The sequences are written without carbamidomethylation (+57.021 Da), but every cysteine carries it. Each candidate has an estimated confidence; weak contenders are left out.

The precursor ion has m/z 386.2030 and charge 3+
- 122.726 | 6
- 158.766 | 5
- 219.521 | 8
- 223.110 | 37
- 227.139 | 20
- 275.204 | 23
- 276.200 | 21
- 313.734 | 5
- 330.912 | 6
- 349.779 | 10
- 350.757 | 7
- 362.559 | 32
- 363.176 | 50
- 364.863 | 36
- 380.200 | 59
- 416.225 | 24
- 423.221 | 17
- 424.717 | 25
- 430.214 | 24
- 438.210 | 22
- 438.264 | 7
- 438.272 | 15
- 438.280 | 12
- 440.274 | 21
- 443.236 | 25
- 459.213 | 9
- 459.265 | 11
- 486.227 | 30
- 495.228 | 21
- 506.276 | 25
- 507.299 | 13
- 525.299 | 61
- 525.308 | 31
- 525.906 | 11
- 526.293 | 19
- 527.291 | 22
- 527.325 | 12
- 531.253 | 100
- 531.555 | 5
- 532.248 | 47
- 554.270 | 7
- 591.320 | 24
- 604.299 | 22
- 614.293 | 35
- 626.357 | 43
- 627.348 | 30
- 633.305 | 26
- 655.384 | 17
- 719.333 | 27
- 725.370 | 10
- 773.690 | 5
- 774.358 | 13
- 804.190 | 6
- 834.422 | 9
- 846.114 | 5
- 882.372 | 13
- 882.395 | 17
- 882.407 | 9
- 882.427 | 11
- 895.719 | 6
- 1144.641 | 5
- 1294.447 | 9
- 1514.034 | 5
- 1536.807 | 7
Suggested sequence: TRTGDTSYKK - almost certain, 99%
Elemental formula: C48H81N15O18; Calculated mass: 1155.5884 Da; Mass error: -1.1 ppm; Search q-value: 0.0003; Neutral mass: 1155.587 Da
What each peak is: 275.204 = y2, 380.200 = parent-H2O^3, 416.225 = b4, 438.272 = y3, 507.299 = y4-H2O, 525.299 = y4, 531.253 = b5, 614.293 = b6-H2O, 626.357 = y5, 719.333 = b7, 882.395 = b8, 882.427 = y8-NH3

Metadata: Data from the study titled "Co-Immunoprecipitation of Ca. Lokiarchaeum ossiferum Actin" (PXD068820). Sample species: Candidatus Lokiarchaeum ossiferum. Experimental condition: material: formaldehyde-crosslinked cell lysate; treatment: anti-Lokiactin antibody pull-down; extract: immunoprecipitation, on-bead digest. Peptides were produced with trypsin as the protease. The mass spectrometer was timsTOF HT.